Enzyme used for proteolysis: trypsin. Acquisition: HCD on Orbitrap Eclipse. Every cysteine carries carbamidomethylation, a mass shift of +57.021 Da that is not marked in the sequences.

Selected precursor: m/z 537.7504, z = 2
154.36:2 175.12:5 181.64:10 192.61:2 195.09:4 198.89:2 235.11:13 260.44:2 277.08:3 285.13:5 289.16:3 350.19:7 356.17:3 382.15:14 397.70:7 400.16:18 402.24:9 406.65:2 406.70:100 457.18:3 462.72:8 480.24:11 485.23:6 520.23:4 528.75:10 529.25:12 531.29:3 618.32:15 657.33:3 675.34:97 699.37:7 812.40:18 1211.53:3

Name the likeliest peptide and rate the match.
DFHGSEINR
Certainty: high

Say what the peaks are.
175.12,y1
195.09,int(HG)
235.11,a2
285.13,int(FH)
289.16,y2
382.15,b3-18
397.70,y7-18^2
400.16,b3
402.24,y3
406.70,y7^2
457.18,b4
480.24,y8^2
528.75,p-18^2
531.29,y4
618.32,y5
657.33,y6-18
675.34,y6
812.40,y7

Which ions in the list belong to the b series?
b3 and b4.

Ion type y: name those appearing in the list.
y1, y2, y3, y4, y5, y6, y7 and y8.

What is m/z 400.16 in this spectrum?
The peak at m/z 400.16 is the ion b3, which here means the first 3 residues (DFH), charge 1+.

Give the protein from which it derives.
SAGA complex/transcription factor TFIID complex subunit TAF5 (TAF5, P38129), residues 210 to 218.